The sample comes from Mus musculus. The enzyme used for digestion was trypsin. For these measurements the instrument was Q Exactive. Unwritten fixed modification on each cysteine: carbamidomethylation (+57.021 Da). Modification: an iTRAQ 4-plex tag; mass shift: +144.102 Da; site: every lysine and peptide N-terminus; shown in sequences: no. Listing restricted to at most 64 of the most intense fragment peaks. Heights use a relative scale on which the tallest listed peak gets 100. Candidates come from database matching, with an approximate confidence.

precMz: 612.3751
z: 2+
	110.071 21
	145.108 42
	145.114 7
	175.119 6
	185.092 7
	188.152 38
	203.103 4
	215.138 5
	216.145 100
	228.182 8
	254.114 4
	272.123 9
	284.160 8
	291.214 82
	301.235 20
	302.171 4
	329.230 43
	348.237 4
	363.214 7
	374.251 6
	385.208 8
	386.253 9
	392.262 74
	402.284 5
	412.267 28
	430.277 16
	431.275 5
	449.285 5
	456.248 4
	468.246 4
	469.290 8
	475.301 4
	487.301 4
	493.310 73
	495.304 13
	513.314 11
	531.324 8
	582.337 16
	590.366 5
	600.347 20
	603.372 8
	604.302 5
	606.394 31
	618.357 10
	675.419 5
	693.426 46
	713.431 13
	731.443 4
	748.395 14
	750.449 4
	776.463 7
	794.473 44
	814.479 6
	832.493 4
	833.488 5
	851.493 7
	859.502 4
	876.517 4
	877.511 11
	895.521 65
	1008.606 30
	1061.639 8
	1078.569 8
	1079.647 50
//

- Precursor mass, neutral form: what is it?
  The expression (m/z − 1.00728) × 2 evaluates to 1222.736 Da.

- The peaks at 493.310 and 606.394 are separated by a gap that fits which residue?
  gap=113.084; residue=leucine or isoleucine (L/I); residue mass=113.084

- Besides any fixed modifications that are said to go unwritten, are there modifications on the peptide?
  Nope.

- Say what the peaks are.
  145.108 = intact tag; 185.092 = int. TT-H2O; 188.152 = a1; 203.103 = int. TT; 215.138 = int. IT; 216.145 = b1; 284.160 = int. TSL-H2O; 291.214 = y1; 301.235 = a2; 302.171 = int. TSL; 329.230 = b2; 374.251 = y2-H2O; 392.262 = y2; 402.284 = a3; 412.267 = b3-H2O; 430.277 = b3; 475.301 = y3-H2O; 493.310 = y3; 513.314 = b4-H2O; 531.324 = b4; 590.366 = a5; 600.347 = b5-H2O; 603.372 = p-H2O^2+; 606.394 = y4; 618.357 = b5; 675.419 = y5-H2O; 693.426 = y5; 713.431 = b6-H2O; 731.443 = b6; 776.463 = y6-H2O; 794.473 = y6; 814.479 = b7-H2O; 832.493 = b7; 877.511 = y7-H2O; 895.521 = y7; 1008.606 = y8

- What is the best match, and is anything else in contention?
  AITTSLTTK (confidence 0.99)